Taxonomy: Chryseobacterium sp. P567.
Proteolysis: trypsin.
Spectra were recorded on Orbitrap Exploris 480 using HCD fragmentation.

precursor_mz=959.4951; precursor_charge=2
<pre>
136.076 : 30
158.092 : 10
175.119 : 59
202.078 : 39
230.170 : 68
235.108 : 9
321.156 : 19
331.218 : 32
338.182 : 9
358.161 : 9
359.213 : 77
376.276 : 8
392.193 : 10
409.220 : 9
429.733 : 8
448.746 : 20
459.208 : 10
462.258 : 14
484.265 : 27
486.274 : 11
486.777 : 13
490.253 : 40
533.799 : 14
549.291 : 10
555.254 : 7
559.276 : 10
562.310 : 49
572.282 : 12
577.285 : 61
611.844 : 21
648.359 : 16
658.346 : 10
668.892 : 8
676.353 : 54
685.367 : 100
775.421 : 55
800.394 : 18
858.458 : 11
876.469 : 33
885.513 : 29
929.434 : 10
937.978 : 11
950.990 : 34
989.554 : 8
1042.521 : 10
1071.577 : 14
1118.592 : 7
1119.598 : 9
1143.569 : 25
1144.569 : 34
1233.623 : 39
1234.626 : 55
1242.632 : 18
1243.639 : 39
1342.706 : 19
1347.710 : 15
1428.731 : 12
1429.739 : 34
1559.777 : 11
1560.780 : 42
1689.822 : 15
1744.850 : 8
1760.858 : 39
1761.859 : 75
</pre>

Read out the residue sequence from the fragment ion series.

With m/z 959.4951 and charge 2+, the precursor has a neutral mass of 1916.976 Da.

Reading from the C-terminal end, the y series starts at water plus a proton (19.018):
y1 175.119: +156.101 = R
y2 338.182: +163.063 = Y
y3 409.220: +71.038 = A
y4 572.282: +163.062 = Y
y5 685.367: +113.085 = L/I
y6 800.394: +115.027 = D
y7 929.434: +129.040 = E
y8 1042.521: +113.087 = L/I
y9 1143.569: +101.048 = T
y10 1242.632: +99.063 = V
y 1428.731: +186.099 = maybe W, or S + V; order not shown
y 1559.777: +131.046 = M
The gap from the last y ion to the whole peptide (MH+) is 358.21, which corresponds to E with the terminal +229.16

For the b series, read from the N-terminus and start from a proton (1.007):
b1 359.213: +358.206 = E with the terminal +229.16
b2 490.253: +131.040 = M
b3 577.285: +87.032 = S
b4 676.353: +99.068 = V
b5 775.421: +99.068 = V
b6 876.469: +101.048 = T
b7 989.554: +113.085 = L/I
b8 1118.592: +129.038 = E
b9 1233.623: +115.031 = D

[TMT6plex]-EMSVVTIEDIYAYR is the matched peptide, and its calculated mass is 1916.976 Da. Caveat: nothing in these steps tells L from I.

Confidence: 99%
Annotated peaks:
- 175.119: y1
- 338.182: y2
- 409.220: y3
- 572.282: y4
- 685.367: y5
- 800.394: y6
- 929.434: y7
- 1042.521: y8
- 1143.569: y9
- 1242.632: y10
- 1428.731: y12
- 1559.777: y13
- 359.213: b1
- 490.253: b2
- 577.285: b3
- 676.353: b4
- 775.421: b5
- 876.469: b6
- 989.554: b7
- 1118.592: b8
- 1233.623: b9
- 158.092: y1-NH3
- 321.156: y2-NH3
- 392.193: y3-NH3
- 555.254: y4-NH3
- 559.276: b3-H2O
- 658.346: b4-H2O
- 858.458: b6-H2O
- 331.218: a1
- 462.258: a2
- 549.291: a3
- 648.359: a4
- 950.990: precursor-NH3^2+
- 235.108: int. YA
- 358.161: int. IED
- 459.208: int. TIED
- 136.076: imm Y
- 230.170: cleaved tag
- 1119.598: b8 M+1
- 1144.569: y9 M+1
- 1234.626: b9 M+1